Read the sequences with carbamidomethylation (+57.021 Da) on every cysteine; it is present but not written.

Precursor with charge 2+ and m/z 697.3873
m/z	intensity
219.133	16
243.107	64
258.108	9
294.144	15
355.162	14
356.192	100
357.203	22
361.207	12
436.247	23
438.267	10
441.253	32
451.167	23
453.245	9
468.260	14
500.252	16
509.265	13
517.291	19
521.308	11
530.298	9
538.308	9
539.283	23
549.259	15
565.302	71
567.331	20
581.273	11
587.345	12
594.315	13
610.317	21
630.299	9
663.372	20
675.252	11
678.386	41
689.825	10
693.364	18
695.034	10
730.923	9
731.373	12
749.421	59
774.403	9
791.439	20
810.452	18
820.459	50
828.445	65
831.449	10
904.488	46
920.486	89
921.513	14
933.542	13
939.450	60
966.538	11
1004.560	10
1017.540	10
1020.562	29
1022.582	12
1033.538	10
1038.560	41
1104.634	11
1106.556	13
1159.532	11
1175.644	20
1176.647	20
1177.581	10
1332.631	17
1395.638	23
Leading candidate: NQIPLPQEIAATV [99%]
Monoisotopic mass: 1392.7613 Da
Mass error: -0.9 ppm
Matched intensity: 34%
Bonds covered: 8 of 12
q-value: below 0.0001
Protein's organism: Flavobacterium johnsoniae
Ions assigned:
219.133	16	y2
243.107	64	b2
258.108	9	?
294.144	15	?
355.162	14	internal PQE
356.192	100	b3
357.203	22	?
361.207	12	y4
436.247	23	?
438.267	10	?
441.253	32	?
451.167	23	?
453.245	9	b4
468.260	14	?
500.252	16	?
509.265	13	?
517.291	19	?
521.308	11	?
530.298	9	?
538.308	9	?
539.283	23	internal PQEIA
549.259	15	?
565.302	71	?
567.331	20	?
581.273	11	?
587.345	12	?
594.315	13	?
610.317	21	internal PQEIAA
630.299	9	?
663.372	20	?
675.252	11	?
678.386	41	?
689.825	10	?
693.364	18	?
695.034	10	?
730.923	9	?
731.373	12	?
749.421	59	?
774.403	9	?
791.439	20	b7
810.452	18	?
820.459	50	?
828.445	65	y8
831.449	10	?
904.488	46	?
920.486	89	b8
921.513	14	?
933.542	13	?
939.450	60	?
966.538	11	?
1004.560	10	?
1017.540	10	?
1020.562	29	y10-H2O
1022.582	12	?
1033.538	10	?
1038.560	41	?
1104.634	11	?
1106.556	13	?
1159.532	11	?
1175.644	20	b11
1176.647	20	b11 M+1
1177.581	10	?
1332.631	17	?
1395.638	23	?

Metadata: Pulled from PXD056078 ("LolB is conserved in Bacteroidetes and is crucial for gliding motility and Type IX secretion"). Species of origin: Flavobacterium johnsoniae. Protease for the digest: trypsin. MS used: timsTOF Pro.